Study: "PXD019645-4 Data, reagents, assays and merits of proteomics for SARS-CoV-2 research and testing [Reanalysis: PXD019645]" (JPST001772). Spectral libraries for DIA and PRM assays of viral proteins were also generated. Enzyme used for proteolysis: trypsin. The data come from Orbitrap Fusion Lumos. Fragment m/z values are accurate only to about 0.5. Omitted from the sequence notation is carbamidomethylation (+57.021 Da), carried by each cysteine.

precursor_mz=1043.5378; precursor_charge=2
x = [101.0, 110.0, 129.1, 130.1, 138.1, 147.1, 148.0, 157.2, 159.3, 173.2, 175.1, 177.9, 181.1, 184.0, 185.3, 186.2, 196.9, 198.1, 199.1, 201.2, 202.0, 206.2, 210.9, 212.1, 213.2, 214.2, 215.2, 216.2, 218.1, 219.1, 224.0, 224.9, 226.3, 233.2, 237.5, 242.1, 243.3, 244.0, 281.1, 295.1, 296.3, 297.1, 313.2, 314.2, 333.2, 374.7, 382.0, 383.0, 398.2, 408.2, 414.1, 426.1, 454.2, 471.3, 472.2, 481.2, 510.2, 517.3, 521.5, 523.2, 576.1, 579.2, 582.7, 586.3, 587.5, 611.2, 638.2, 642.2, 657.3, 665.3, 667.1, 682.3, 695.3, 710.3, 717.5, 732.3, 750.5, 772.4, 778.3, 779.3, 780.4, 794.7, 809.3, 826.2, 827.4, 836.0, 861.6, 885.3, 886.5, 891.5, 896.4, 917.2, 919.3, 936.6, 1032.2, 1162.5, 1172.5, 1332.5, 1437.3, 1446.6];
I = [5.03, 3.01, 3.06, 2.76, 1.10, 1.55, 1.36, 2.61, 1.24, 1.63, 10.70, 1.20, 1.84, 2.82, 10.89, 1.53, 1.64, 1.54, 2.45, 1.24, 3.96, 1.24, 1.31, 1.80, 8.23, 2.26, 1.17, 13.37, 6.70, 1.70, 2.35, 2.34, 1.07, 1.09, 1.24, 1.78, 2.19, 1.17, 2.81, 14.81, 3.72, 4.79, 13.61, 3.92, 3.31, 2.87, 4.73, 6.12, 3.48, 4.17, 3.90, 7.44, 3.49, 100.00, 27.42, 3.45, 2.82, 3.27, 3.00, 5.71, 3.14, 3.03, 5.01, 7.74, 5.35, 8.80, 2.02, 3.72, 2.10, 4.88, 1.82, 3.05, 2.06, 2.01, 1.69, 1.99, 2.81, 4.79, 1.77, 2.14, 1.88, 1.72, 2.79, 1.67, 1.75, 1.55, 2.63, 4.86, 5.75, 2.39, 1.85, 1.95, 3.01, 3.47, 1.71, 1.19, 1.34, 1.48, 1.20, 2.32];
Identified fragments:
157.2  y1-H2O
175.1  y1
199.1  b2-NH3
216.2  b2
295.1  b3-H2O
313.2  b3
383.0  b4-NH3
454.2  y4-NH3
471.3  y4
472.2  y4 isotope
510.2  b5-H2O
586.3  y5
772.4  y6
809.3  b8-NH3
885.3  y7
Assignment: TNPSQLNAVEFLWDPAKR - secure, 99%
Formula: C94H144N26O28
Monoisotopic mass: 2085.0643 Da